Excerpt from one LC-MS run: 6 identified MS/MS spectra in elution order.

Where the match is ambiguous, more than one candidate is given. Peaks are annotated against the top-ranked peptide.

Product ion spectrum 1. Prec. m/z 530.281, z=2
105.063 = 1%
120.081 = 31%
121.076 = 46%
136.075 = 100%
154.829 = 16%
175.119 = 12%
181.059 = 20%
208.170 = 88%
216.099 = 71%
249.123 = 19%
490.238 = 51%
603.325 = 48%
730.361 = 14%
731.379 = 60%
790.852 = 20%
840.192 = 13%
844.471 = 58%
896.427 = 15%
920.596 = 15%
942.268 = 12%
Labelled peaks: y1 175.119 | y4 490.238 | y5 603.325 | y6 731.379 | y7 844.471 | b2 216.099
What it could be:
#1 SQLQISNNR (0.95)

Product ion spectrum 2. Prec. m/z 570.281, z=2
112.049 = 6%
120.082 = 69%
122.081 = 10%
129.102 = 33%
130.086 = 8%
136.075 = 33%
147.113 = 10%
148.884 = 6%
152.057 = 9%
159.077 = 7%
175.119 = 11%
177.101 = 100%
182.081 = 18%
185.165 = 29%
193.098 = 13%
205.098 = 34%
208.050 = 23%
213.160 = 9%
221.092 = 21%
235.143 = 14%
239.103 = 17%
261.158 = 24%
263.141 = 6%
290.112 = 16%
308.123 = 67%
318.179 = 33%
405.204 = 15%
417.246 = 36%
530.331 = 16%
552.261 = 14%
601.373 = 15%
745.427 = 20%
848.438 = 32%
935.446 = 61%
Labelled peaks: y1 147.113 | y3 261.158 | y4 318.179 | y5 417.246 | y6 530.331 | y7 601.373 | y9 745.427 | y10 848.438 | y11 935.446 | b2 205.098 | y1-H2O 129.102 | y1-NH3 130.086 | a2 177.101 | internal SA 159.077 | internal IV-CO 185.165 | internal IV 213.160 | F immonium 120.082
What it could be:
#1 GFSCGSAIVGGGK (0.90)

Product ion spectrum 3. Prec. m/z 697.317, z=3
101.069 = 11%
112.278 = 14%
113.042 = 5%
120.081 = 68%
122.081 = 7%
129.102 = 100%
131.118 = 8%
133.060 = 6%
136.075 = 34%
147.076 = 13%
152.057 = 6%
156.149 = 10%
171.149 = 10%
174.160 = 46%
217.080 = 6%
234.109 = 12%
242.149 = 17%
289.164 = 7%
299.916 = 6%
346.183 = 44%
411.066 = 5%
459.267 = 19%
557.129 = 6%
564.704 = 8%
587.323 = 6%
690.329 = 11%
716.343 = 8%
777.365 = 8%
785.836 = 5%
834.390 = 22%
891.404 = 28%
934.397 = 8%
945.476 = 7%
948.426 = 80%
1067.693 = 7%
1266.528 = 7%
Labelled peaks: y3 289.164 | y4 346.183 | y5 459.267 | y6 587.323 | y7 690.329 | y8 777.365 | y9 834.390 | y10 891.404 | y11 948.426 | b2 242.149 | y18-NH3 2+ 785.836 | Q immonium 101.069 | F immonium 120.081 | Y immonium 136.075
What it could be:
#1 LQSSSASYGGGFGGGSCQLGGGR (0.90)

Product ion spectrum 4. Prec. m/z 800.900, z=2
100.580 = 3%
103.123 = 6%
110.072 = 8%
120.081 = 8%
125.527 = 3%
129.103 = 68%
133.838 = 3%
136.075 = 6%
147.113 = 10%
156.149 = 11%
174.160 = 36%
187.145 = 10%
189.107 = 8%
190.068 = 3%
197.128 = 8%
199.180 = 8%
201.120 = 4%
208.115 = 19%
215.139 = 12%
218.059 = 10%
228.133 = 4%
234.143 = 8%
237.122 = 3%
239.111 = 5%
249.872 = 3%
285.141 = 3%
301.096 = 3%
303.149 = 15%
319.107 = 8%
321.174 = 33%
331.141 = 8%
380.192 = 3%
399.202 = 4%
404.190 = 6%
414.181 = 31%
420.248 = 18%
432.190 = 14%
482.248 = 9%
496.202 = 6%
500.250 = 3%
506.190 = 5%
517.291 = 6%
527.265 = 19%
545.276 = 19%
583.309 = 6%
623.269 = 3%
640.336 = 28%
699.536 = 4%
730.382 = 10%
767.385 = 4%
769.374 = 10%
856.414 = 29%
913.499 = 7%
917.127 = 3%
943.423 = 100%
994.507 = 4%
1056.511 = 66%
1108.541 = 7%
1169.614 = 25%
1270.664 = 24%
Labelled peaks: y1 147.113 | y2 234.143 | y3 321.174 | y4 420.248 | y5 583.309 | y6 640.336 | y7 769.374 | y8 856.414 | y9 943.423 | y10 1056.511 | y11 1169.614 | y12 1270.664 | b3 218.059 | b4 331.141 | b5 432.190 | b6 545.276 | y1-H2O 129.103 | b5-H2O 414.181 | b6-H2O 527.265 | a3 190.068 | a4 303.149 | internal IT-CO 187.145 | internal IT-H2O 197.128 | internal IT 215.139 | Y immonium 136.075
What it could be:
#1 GGCITLISSEGYVSSK (0.90)

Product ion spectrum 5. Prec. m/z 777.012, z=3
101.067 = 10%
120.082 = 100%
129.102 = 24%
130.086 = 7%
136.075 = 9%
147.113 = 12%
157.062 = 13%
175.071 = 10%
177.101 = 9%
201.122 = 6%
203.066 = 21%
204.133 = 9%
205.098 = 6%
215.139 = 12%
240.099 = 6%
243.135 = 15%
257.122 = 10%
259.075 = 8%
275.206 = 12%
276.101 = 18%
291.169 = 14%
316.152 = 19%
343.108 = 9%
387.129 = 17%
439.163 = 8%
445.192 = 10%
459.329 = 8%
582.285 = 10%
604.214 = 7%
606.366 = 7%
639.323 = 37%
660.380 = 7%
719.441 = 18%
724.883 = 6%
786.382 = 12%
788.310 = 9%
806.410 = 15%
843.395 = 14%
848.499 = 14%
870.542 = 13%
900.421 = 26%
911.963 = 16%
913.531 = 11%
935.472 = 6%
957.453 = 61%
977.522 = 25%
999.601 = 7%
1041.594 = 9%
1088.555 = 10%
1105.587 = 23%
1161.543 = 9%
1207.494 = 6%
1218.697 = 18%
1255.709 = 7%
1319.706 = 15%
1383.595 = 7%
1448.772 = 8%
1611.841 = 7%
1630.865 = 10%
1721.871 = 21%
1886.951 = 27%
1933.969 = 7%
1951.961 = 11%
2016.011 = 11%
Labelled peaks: y1 147.113 | y2 204.133 | y3 291.169 | y6 582.285 | y8 786.382 | y9 843.395 | y10 900.421 | y11 957.453 | y13 1161.543 | b3 257.122 | y1-H2O 129.102 | y1-NH3 130.086 | b3-NH3 240.099 | b4-NH3 343.108 | b7-NH3 604.214 | b10-H2O 788.310 | b15-H2O 1207.494 | F immonium 120.082
What it could be:
#1 QGACFGGAGGFGTGGFGGGFGGSFSGK (0.90)

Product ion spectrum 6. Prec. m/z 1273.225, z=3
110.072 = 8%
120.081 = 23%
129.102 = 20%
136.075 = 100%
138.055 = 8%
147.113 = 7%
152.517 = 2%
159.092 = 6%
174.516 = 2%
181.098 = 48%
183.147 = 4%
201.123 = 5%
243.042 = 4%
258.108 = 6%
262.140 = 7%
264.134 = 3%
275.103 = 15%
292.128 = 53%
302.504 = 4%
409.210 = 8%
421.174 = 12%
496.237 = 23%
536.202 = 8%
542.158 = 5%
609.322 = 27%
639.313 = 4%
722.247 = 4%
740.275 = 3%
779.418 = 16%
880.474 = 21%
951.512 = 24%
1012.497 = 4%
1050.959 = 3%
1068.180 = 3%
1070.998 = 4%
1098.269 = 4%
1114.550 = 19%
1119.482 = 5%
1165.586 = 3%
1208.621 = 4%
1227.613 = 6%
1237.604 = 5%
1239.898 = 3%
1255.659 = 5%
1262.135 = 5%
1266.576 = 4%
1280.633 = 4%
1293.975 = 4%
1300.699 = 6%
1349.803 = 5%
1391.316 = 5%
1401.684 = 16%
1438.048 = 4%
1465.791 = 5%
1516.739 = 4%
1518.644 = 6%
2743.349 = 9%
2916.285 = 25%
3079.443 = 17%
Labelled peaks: y1 147.113 | y2 262.140 | y3 409.210 | y4 496.237 | y5 609.322 | y7 779.418 | y8 880.474 | y9 951.512 | y12 1401.684 | y13 1516.739 | b2 292.128 | b3 421.174 | b4 536.202 | y1-H2O 129.102 | b2-NH3 275.103 | b6-H2O 722.247 | a2 264.134 | internal LS 201.123 | internal QE 258.108 | H immonium 110.072 | F immonium 120.081 | Y immonium 136.075 | W immonium 159.092
What it could be:
#1 YQEDTCYGDAGSAFAVHDLEEDTWYATGILSFDK (0.90)

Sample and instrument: The proteins were cleaved with trypsin. Data were collected on Q Exactive.